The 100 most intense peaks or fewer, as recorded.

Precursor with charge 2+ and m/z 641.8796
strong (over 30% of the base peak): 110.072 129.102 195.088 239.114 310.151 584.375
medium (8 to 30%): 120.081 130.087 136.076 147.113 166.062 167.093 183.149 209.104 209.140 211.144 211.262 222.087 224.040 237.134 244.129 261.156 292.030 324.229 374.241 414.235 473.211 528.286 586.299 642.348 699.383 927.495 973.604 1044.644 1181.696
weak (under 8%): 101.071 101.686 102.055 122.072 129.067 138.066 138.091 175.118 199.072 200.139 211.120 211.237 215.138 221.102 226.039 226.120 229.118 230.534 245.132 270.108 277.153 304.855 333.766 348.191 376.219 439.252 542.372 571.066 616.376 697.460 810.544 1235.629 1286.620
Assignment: THAYLLPLLNK
Confidence: 0.99
Competing matches: -
Modified residues: none; Elemental formula: C61H99N15O15; Precursor mass error: +0.1 ppm; Intensity explained: 62%; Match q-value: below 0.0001; Observed mass: 1281.745 Da; Stretches of unproven order: P7-L8
Annotated peaks:
b2 239.114
y5 584.375
imm. H 110.072
y1-18 129.102
b3 310.151
y9 1044.644
y2 261.156
b6 699.383
y1 147.113
b5 586.299
y10 1181.696
y8 973.604
y2-17 244.129
y3 374.241
imm. Y 136.076
internal-LLP 324.229
internal-HA 209.104
internal-LP 211.144
b4 473.211
y1-17 130.087
internal-LP-28 183.149
y6 697.460
internal-AYL 348.191
a2 211.120
b2-18 221.102
internal-YL 277.153
y7 810.544
y2-17 iso1 245.132

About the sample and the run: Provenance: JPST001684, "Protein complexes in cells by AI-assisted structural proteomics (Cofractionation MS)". Taxon: Bacillus subtilis subsp. subtilis str. 168. Experimental condition: strain: 168. Proteolysis: trypsin. The mass spectrometer used for acquisition was Q Exactive.